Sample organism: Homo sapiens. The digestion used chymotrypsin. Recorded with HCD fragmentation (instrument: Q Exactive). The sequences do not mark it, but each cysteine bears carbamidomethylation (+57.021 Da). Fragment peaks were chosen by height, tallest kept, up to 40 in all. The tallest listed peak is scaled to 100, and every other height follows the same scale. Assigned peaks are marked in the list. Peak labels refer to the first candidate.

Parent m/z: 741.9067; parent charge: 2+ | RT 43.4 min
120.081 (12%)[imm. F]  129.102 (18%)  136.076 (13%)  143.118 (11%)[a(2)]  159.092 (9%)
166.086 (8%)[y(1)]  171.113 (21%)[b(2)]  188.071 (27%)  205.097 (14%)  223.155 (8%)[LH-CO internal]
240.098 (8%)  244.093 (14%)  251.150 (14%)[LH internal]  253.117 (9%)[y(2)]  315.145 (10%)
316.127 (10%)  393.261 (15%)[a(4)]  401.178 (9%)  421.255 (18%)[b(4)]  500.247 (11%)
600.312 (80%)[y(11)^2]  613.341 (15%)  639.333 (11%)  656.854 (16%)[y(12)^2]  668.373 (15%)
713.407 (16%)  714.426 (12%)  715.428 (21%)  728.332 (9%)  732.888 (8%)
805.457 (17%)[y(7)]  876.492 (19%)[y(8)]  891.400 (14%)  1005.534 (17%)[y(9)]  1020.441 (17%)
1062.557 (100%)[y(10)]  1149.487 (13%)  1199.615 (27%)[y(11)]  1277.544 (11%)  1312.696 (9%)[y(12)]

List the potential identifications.
AVLHGEAPRISVSF [99%]

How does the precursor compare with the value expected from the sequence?
Against the calculated m/z of 741.9068, the error is -0.1 ppm.

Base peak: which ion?
m/z 1062.557 is y(10): the last 10 residues (GEAPRISVSF), charge 1+.

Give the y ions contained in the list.
y1, y2, y7, y8, y9, y10, y11 and y12.